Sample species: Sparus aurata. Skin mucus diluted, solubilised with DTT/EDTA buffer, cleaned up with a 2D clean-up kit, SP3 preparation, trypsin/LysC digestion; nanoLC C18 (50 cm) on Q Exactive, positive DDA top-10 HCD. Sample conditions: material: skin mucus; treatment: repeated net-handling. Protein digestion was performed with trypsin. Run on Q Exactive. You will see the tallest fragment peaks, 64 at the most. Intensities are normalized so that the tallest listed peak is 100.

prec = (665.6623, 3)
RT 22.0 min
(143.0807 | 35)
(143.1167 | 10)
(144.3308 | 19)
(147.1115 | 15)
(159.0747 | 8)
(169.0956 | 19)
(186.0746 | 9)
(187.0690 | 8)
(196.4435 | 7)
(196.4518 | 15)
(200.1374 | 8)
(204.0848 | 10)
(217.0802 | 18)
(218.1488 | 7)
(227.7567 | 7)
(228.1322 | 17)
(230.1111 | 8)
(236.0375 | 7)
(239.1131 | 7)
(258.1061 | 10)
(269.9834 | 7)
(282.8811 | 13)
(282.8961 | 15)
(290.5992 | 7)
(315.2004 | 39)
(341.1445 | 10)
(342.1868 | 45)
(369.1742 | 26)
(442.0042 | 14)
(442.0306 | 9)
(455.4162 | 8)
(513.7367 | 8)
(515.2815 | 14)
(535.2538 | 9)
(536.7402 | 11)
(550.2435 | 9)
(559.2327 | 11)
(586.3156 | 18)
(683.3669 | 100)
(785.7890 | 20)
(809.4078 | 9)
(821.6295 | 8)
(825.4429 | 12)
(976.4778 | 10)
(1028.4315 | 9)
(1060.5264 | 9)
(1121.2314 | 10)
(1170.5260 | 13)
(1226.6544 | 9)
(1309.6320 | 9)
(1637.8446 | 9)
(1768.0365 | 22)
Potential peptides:
1. AASEEAKPAEGEAAPAAEPAK 99%
PTMs: none
Elemental formula: C84H135N23O33
Monoisotopic mass: 1993.9593 Da
Explained intensity: 55%
Backbone bonds with an ion: 10 of 20
Protein: Myristoylated alanine-rich C-kinase substrate (marcksa, A0A671UES0)
Taxon: Sparus aurata
Peak labels: y7 (683.3669) | y7^2 (342.1868) | y3 (315.2004) | b2 (143.0807) | internal EAAP (369.1742) | internal PA (169.0956) | y6 (586.3156) | internal SE (217.0802) | y1 (147.1115) | y5 (515.2815) | b12 (1170.5260) | y9 (825.4429) | b6 (559.2327) | b4-H2O (341.1445) | internal AEG (258.1061) | y2-H2O (200.1374) | internal AS (159.0747) | internal EG (187.0690) | b3 (230.1111) | y2 (218.1488)